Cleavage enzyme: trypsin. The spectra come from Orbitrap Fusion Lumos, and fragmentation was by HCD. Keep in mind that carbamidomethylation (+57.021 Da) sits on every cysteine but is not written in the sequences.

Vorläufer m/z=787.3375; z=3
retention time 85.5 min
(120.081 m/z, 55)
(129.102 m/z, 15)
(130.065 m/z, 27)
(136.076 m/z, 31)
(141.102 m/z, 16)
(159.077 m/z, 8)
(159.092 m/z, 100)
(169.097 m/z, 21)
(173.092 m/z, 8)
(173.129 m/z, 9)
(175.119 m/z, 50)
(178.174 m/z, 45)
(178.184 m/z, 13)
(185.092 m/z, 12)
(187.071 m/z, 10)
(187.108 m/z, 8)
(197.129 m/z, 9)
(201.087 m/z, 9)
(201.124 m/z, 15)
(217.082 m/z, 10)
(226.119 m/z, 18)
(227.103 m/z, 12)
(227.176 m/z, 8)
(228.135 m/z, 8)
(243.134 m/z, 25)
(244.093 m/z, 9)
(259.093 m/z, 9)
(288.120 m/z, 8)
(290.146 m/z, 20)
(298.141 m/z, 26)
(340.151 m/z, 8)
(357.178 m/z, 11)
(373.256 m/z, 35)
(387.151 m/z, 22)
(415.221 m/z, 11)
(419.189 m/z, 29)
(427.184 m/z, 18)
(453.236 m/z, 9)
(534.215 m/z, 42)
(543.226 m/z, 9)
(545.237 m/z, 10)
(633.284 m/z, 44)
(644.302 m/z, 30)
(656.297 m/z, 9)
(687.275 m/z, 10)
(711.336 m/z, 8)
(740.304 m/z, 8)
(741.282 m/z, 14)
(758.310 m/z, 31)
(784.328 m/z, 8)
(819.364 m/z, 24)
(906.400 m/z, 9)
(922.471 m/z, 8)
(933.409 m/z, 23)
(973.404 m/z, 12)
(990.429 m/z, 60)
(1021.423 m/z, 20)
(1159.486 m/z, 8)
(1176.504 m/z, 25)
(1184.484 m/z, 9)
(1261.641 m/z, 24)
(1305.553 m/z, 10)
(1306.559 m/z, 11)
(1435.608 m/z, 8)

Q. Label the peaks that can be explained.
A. y1 +R 175.119 | y2 +D 290.146 | y3 +E 419.189 | y4 +D 534.215 | y5 +V 633.284 | y6 +W 819.364 | y7 +N 933.409 | y8 +G 990.429 | y9 +W 1176.504 | y10 +E 1305.553 | b2 +PS 185.092 | b4 +SD 387.151 | b6 +WN 687.275 | b7 +A 758.310 | b11 1184.484 | y8-17 973.404 | y9-17 1159.486 | b7-18 740.304 | b7-17 741.282 | AP-28 internal 141.102 | AP internal 169.097 | AE-28 internal 173.092 | AE internal 201.087 | EE internal 259.093 | PAE internal 298.141 | PAEE internal 427.184 | imm W 159.092 | y10 iso1 1306.559

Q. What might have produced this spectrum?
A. PSSDWNAPAEEWGNWVDEDR
Confidence in the match: secure
Other possibilities: -